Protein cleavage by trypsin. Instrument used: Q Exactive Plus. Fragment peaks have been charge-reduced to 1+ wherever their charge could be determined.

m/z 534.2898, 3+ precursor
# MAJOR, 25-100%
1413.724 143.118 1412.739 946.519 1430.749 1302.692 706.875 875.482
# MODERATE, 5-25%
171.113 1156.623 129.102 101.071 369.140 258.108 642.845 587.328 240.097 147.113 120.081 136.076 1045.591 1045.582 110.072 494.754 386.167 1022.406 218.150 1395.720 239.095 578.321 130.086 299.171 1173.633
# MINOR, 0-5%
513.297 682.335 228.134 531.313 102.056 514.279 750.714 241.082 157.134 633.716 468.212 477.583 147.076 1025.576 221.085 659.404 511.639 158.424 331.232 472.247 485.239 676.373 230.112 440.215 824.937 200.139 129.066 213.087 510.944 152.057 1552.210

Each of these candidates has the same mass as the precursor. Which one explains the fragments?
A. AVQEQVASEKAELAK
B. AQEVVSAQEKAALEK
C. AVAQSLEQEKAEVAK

Candidate A. Matching b and y ions: 13 for A, 5 for B and 4 for C.

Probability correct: 0.99
Assigned peaks:
y1	147.113
y2	218.150
y3	331.232
y5	531.313
y6	659.404
y8	875.482
y9	946.519
y10	1045.591
y11^2	587.328
y12	1302.692
y13	1430.749
b2	171.113
b3	299.171
y1-H2O	129.102
y1-NH3	130.086
y2-H2O	200.139
y5-H2O	513.297
y11-NH3	1156.623
y11-H2O^2	578.321
y12-H2O^2	642.845
y13-H2O	1412.739
y13-NH3	1413.724
y13-H2O^2	706.875
a2	143.118
int(VQ)	228.134
int(QE-CO)	230.112
int(QE-H2O)	240.097
int(QE)	258.108
int(QEQ)	386.167
imm Q	101.071
imm E	102.056